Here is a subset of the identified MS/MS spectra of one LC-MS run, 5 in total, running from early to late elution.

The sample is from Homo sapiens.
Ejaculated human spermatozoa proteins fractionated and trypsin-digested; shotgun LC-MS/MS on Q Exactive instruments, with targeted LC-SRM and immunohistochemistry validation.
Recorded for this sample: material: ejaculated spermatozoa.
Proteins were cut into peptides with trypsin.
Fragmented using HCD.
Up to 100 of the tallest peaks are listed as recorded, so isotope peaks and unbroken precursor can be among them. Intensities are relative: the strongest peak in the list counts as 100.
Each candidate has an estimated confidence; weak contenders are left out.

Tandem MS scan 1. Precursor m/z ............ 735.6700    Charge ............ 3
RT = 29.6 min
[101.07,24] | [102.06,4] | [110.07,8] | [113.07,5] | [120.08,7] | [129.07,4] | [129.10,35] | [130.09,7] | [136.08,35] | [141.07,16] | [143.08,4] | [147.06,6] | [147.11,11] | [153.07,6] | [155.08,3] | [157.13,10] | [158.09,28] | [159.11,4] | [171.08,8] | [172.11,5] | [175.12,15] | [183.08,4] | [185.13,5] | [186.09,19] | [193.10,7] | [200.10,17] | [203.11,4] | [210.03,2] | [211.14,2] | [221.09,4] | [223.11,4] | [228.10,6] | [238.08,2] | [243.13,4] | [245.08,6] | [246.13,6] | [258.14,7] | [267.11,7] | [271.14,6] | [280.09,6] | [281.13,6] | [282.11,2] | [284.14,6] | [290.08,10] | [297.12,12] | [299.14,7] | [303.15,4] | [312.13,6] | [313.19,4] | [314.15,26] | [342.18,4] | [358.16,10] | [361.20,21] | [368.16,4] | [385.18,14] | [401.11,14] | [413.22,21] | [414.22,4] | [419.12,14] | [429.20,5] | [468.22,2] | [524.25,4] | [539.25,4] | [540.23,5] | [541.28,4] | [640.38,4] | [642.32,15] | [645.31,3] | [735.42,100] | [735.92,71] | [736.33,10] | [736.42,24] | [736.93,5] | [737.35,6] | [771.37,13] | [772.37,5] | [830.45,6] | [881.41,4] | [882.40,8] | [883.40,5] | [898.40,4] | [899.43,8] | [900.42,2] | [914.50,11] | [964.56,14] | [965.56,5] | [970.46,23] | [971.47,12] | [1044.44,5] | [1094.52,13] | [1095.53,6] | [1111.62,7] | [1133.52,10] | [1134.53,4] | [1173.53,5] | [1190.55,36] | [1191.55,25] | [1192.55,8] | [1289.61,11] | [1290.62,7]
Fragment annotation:
y1 147.11
y3 413.22
y4 2+ 271.14
y5 642.32
y6 771.37
y7 899.43
y8 970.46
y9 1133.52
y10 1190.55
y11 1289.61
y11 2+ 645.31
b5 541.28
y1-H2O 129.10
y1-NH3 130.09
y2-H2O 258.14
y7-H2O 881.41
y7-NH3 882.40
y10-NH3 1173.53
b5-NH3 524.25
internal QAI 313.19
internal IED 358.16
internal AIED 429.20
imm(Q) 101.07
imm(E) 102.06
imm(H) 110.07
imm(Y) 136.08
y3 iso1 414.22
y6 iso1 772.37
y7-NH3 iso1 883.40
y7 iso1 900.42
y8 iso1 971.47
y9 iso1 1134.53
y10 iso1 1191.55
y10 iso2 1192.55
y11 iso1 1290.62
Putative peptide: (+43.01)-NAQAIEDMVGYAQETQHEK, 0.99
PTMs: carbamylation on the N-terminus
Elemental formula: C91H141N27O35S
Bond coverage: 11 of 18
Protein's organism: Homo sapiens

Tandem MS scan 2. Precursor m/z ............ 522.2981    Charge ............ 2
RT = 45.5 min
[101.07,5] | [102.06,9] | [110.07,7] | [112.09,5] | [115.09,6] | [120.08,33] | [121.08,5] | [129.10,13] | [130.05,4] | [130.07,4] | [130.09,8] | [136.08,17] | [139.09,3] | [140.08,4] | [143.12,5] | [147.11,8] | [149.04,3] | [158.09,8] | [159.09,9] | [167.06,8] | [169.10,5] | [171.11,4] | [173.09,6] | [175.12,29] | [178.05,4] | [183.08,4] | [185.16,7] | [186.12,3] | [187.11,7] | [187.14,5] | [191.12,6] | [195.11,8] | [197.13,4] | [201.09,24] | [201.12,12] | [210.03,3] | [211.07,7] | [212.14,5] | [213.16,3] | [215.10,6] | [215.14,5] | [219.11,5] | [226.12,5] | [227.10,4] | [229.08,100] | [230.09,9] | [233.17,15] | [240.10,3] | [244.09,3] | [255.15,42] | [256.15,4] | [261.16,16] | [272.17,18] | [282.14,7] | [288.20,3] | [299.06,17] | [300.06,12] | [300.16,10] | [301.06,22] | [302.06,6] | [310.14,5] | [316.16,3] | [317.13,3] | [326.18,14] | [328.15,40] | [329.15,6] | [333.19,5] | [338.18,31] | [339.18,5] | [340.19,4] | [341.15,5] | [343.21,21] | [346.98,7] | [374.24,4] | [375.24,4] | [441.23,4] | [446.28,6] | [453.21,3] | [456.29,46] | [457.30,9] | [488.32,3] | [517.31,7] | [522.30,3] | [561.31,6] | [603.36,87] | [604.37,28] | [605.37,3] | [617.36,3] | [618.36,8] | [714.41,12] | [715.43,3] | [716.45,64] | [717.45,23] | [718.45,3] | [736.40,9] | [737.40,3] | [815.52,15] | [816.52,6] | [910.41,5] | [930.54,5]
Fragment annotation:
y1 175.12
y2 272.17
y3 343.21
y4 456.29
y5 603.36
y6 716.45
y7 815.52
y8 930.54
b2 229.08
b3 328.15
b4 441.23
y1-NH3 158.09
y2-NH3 255.15
y3-NH3 326.18
b2-H2O 211.07
b3-H2O 310.14
a2 201.09
a3 300.16
internal AP 169.10
internal VL-CO 185.16
internal DV-CO 187.11
internal VL 213.16
internal DV 215.10
internal LF-CO 233.17
internal LF 261.16
internal LFI 374.24
imm(R-NH3) 112.09
imm(F) 120.08
imm(F) iso1 121.08
b2 iso1 230.09
y2-NH3 iso1 256.15
b3 iso1 329.15
y4 iso1 457.30
y5 iso1 604.37
y5 iso2 605.37
y6 iso1 717.45
y6 iso2 718.45
y7 iso1 816.52
Putative peptide: (+42.01)-ADVLFIAPR, 0.99
PTMs: acetylation on the N-terminus
Elemental formula: C49H78N12O13
Bond coverage: 8 of 8
Protein's organism: Homo sapiens

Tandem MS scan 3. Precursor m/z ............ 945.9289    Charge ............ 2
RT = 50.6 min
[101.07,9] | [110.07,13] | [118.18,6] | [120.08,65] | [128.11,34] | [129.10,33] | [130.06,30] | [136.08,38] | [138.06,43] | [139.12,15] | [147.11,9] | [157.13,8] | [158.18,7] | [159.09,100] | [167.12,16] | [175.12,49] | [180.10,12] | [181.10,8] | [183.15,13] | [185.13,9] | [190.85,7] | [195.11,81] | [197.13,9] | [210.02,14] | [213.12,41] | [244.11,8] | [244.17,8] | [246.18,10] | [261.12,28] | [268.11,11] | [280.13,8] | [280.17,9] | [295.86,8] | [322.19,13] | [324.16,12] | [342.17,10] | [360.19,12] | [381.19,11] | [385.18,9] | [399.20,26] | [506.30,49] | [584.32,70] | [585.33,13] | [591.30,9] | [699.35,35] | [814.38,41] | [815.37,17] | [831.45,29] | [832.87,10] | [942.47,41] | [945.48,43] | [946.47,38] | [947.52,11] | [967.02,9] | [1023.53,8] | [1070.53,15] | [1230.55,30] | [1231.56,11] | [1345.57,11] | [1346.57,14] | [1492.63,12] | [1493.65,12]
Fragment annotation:
y1 175.12
y2 322.19
y4 584.32
y5 699.35
y6 814.38
y7 942.47
y8 1070.53
y9 1230.55
y10 1345.57
b2 213.12
b3 399.20
b2-H2O 195.11
b3-H2O 381.19
a1 128.11
a2 185.13
internal GW 244.11
imm(Q) 101.07
imm(F) 120.08
imm(Y) 136.08
imm(W) 159.09
y4 iso1 585.33
y6 iso1 815.37
y9 iso1 1231.56
y10 iso1 1346.57
Putative peptide: (+42.01)-LGWFDC(+57.02)QKDDYVFR, 0.99
PTMs: acetylation on the N-terminus and carbamidomethylation on C6
Elemental formula: C87H119N21O25S
Bond coverage: 11 of 13
Protein's organism: Homo sapiens

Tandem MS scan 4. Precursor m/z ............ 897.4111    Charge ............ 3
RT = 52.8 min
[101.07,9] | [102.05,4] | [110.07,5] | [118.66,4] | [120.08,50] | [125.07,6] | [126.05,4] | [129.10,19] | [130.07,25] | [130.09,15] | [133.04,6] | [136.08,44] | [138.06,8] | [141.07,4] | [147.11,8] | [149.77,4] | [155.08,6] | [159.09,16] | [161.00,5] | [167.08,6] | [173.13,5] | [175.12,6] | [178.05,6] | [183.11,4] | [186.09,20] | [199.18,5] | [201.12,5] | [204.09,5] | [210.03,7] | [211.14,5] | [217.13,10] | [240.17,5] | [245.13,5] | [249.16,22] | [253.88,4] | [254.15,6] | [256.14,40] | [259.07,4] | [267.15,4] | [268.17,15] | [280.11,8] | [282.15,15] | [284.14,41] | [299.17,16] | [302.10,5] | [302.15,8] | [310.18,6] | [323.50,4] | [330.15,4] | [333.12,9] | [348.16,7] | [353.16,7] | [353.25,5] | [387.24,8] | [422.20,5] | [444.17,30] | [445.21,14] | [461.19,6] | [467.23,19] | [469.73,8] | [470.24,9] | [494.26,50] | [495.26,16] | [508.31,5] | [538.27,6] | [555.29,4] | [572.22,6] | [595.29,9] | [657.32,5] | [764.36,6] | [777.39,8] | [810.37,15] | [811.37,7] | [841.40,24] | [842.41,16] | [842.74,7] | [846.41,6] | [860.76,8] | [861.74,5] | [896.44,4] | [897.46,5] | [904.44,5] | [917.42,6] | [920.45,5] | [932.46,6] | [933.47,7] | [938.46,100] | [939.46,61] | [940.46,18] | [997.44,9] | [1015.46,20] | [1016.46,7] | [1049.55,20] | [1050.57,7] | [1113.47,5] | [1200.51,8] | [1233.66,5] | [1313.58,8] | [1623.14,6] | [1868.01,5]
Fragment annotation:
y1 147.11
y2 310.18
y4 494.26
y5 657.32
y7 841.40
y8 938.46
y8 2+ 469.73
b2 186.09
b3 299.17
b6 555.29
b10 1015.46
y1-H2O 129.10
y1-NH3 130.09
y8-H2O 920.45
b3-NH3 282.15
b5-NH3 467.23
b6-NH3 538.27
b10-H2O 997.44
a1 101.07
internal FP-CO 217.13
internal FP 245.13
internal PW-CO 256.14
internal PW 284.14
internal PSY-H2O 330.15
internal QM(+15.99)G 333.12
internal PSY 348.16
internal PWC(+57.02) 444.17
internal PPSY 445.21
internal QM(+15.99)GQ 461.19
imm(F) 120.08
imm(C(cam)) 133.04
imm(Y) 136.08
imm(W) 159.09
y8 2+ iso1 470.24
y4 iso1 495.26
y7 iso1 842.41
y8 iso1 939.46
y8 iso2 940.46
b10 iso1 1016.46
Putative peptide: QGLQGAQM(+15.99)GQPWC(+57.02)FFPPSYPSYK, 0.90
PTMs: oxidation on M8 and carbamidomethylation on C13
Elemental formula: C124H172N30O34S2
Bond coverage: 10 of 22
Protein's organism: Homo sapiens

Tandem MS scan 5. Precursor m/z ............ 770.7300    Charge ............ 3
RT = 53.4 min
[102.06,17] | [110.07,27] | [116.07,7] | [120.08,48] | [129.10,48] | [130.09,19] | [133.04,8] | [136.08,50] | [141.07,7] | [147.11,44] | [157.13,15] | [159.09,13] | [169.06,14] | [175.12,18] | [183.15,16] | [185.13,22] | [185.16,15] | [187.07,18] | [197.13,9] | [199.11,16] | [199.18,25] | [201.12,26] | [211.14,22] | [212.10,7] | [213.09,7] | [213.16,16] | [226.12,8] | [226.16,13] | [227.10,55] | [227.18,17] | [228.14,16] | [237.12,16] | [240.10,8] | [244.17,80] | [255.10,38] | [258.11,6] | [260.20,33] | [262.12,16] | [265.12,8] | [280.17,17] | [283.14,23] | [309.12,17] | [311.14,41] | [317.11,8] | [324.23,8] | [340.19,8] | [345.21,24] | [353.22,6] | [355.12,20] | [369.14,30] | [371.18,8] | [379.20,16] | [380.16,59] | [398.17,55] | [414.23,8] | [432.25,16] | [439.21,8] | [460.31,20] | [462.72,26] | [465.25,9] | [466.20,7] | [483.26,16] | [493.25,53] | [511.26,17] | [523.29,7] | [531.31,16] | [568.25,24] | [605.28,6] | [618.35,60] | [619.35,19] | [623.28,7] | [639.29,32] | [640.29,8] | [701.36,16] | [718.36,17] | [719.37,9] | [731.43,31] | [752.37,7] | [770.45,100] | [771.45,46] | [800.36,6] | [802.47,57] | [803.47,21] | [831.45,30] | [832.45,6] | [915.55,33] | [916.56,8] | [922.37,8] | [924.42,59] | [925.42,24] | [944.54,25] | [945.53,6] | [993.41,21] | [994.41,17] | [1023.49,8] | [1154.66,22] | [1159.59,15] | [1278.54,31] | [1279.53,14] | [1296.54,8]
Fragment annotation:
y1 147.11
y2 244.17
y3 345.21
y4 432.25
y5 531.31
y6 618.35
y7 731.43
y8 802.47
y9 915.55
b2 187.07
b3 258.11
b13 1296.54
y1-H2O 129.10
y1-NH3 130.09
y2-H2O 226.16
y4-H2O 414.23
b2-H2O 169.06
b3-H2O 240.10
b4-H2O 355.12
b9-H2O 922.37
b10-H2O 993.41
b13-H2O 1278.54
a1 102.06
internal PGFH 439.21
internal PGFHE 568.25
internal PGFHEA 639.29
imm(H) 110.07
imm(F) 120.08
y6 iso1 619.35
internal PGFHEA iso1 640.29
y8 iso1 803.47
y9 iso1 916.56
b10-H2O iso1 994.41
b13-H2O iso1 1279.53
Putative peptide: EGAN(+0.98)PGFHEAIGDVLALSVSTPK, 0.85; else EGANPGFHEAIGDVLALSVSTPK selected as M+1, 0.05
The 1 Da shift has two readings: isotope or deamidation.
PTMs: deamidation on N4
Elemental formula: C102H160N26O35
Bond coverage: 12 of 22
Protein's organism: Homo sapiens